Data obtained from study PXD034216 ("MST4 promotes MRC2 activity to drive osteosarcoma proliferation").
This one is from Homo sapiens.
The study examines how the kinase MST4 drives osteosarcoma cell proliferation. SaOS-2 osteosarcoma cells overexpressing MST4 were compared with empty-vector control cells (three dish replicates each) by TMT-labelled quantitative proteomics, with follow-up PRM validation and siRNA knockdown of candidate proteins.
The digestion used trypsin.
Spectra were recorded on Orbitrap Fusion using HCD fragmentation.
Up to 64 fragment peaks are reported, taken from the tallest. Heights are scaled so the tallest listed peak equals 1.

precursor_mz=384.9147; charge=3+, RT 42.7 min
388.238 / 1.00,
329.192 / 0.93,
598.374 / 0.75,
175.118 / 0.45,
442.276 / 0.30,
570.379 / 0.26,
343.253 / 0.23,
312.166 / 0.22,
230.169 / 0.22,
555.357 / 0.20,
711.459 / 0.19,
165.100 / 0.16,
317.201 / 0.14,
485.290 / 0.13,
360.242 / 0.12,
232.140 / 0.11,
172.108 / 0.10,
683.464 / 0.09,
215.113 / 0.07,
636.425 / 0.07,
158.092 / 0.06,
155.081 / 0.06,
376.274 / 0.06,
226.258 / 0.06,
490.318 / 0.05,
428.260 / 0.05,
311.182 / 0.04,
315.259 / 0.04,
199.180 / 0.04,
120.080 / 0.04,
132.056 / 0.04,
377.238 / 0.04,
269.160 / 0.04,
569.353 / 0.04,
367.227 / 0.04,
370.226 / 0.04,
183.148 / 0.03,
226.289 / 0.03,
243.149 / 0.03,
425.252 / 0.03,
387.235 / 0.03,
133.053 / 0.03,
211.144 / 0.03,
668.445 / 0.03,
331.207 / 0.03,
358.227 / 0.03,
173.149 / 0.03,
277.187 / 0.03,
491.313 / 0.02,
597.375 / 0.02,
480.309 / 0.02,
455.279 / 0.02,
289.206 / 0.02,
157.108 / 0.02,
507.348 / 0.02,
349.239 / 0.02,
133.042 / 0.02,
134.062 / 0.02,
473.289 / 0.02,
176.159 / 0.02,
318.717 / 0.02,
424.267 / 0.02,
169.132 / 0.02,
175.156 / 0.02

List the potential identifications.
(tmt)-SAPLLLPGR
Confidence: 99%

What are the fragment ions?
* 175.118 = y1
* 232.140 = y2
* 329.192 = y3
* 165.100 = y3²⁺
* 442.276 = y4
* 555.357 = y5
* 668.445 = y6
* 317.201 = b1
* 388.238 = b2
* 485.290 = b3
* 598.374 = b4
* 711.459 = b5
* 157.108 = y1-H2O
* 158.092 = y1-NH3
* 215.113 = y2-NH3
* 311.182 = y3-H2O
* 312.166 = y3-NH3
* 424.267 = y4-H2O
* 425.252 = y4-NH3
* 370.226 = b2-H2O
* 289.206 = a1
* 360.242 = a2
* 570.379 = a4
* 683.464 = a5
* 155.081 = internal PG
* 183.148 = internal PL-CO
* 211.144 = internal PL
* 230.169 = tag ion

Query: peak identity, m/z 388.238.
The ion at m/z 388.238 is b2, corresponding to the first 2 residues (SA), charge 1+.

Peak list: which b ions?
b1, b2, b3, b4 and b5.

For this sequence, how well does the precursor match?
The deviation from the calculated m/z of 384.9149 is -0.6 ppm.